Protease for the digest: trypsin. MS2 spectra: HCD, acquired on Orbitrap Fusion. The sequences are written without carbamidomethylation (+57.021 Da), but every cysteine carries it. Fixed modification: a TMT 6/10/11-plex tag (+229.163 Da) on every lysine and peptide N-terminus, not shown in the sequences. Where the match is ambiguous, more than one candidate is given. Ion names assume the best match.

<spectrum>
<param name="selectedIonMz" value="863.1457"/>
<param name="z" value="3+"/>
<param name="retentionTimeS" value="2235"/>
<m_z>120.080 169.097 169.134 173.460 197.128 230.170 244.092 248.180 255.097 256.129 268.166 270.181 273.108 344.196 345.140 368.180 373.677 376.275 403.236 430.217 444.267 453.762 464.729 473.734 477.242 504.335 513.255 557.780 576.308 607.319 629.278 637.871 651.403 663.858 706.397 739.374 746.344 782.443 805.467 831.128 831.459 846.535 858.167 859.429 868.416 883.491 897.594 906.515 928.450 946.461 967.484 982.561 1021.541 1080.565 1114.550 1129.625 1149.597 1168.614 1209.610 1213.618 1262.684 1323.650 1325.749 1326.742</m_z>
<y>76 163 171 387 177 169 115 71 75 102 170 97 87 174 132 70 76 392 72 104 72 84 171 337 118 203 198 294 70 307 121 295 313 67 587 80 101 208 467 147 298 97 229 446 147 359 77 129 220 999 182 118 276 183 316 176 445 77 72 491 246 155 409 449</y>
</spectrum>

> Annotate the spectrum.
376.275 [y1 +K], 504.335 [y2 +Q], 651.403 [y3 +F], 782.443 [y4 +M], 883.491 [y5 +T], 982.561 [y6 +V], 1129.625 [y7 +F], 1325.749 [y9 +PV], 444.267 [b2 +DV], 706.397 [b4 +YV], 805.467 [b5 +V], 906.515 [b6 +T], 1021.541 [b7 +D], 1149.597 [b8 +Q], 1262.684 [b9 +I], 344.196 [int. PVF], 345.140 [int. TDQ], 120.080 [Imm-F], 230.170 [cleaved tag], 1326.742 [y9 isotope]

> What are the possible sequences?
1. DVYVVTDQIPVFVTMFQK	near certain, 99%

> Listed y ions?
y1, y2, y3, y4, y5, y6, y7 and y9.